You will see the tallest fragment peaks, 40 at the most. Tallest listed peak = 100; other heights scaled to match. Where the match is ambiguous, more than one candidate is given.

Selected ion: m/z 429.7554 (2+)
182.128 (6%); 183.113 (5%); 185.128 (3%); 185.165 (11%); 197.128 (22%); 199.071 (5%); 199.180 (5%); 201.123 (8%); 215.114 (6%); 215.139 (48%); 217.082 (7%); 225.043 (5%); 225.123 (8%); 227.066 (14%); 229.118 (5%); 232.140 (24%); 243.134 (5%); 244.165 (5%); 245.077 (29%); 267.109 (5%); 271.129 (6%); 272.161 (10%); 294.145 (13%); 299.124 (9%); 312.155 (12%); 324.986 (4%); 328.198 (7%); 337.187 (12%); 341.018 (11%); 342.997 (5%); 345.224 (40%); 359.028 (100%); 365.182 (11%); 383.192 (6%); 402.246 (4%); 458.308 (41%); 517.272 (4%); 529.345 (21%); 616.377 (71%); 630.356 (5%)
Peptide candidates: {"ELSALLGR": "almost certain"}
Formula: C37H67N11O12
Calculated mass: 857.4971 Da
Precursor mass error: -1.0 ppm
Explained intensity: 51%
Taxon: Chlorobaculum tepidum
Stretches of unproven order: E1-L2, G7-R8
Peak identities: 232.140 y2 +GR | 345.224 y3 +L | 458.308 y4 +L | 529.345 y5 +A | 616.377 y6 +S | 243.134 b2 +EL | 215.114 y2-NH3 | 328.198 y3-NH3 | 225.123 b2-H2O | 312.155 b3-H2O | 383.192 b4-H2O | 215.139 a2 | 183.113 internal LS-H2O | 185.128 internal AL | 201.123 internal LS | 272.161 internal LSA

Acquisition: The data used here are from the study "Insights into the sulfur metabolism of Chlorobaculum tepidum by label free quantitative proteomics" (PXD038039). organism=Chlorobaculum tepidum TLS. The sample: material: whole cell lysate; time: 20 hours post incubation. The digest was prepared with trypsin. The method of fragmentation was HCD.